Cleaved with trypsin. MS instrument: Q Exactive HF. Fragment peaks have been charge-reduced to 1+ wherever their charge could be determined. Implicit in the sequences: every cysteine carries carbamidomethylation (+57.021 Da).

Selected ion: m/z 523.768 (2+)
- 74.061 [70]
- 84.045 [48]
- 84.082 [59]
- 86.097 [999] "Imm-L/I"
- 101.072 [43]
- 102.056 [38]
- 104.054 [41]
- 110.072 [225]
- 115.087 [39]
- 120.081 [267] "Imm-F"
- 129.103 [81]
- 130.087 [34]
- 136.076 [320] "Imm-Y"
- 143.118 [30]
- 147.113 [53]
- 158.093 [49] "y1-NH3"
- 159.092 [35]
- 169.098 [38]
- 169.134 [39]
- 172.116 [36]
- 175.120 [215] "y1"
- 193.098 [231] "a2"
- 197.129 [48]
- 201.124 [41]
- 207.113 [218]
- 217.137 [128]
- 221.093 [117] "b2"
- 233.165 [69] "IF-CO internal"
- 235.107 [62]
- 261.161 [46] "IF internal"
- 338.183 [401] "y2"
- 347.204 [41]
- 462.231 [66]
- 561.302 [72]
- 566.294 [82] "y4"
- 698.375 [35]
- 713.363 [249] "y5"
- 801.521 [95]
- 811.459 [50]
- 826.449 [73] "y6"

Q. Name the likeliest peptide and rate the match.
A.
#1 GYIFLDYR (99%)